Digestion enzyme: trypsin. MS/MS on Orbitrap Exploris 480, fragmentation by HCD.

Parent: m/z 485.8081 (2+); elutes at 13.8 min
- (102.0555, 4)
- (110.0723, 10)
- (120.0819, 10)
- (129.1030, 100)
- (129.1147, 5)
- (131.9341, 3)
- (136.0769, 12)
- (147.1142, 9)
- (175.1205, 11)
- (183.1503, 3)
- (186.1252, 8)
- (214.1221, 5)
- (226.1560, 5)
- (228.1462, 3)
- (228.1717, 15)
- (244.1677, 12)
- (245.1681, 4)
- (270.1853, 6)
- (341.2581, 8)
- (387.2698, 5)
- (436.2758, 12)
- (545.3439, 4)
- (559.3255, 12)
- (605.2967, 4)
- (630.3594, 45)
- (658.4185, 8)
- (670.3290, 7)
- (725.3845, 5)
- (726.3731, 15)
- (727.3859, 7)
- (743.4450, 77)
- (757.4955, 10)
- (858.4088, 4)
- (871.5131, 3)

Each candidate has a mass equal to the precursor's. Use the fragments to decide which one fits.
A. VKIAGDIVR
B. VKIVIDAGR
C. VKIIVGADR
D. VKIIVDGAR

Final answer: A, VKIAGDIVR. Ion matches (b and y): 8 for A, 6 for B, 6 for C and 6 for D.

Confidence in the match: 99%
Peaks accounted for:
y1 175.1205
y3 387.2698
y5 559.3255
y6 630.3594
y7 743.4450
y8++ 436.2758
b2 228.1717
b3 341.2581
b5-H2O++ 226.1560
immonium R 129.1147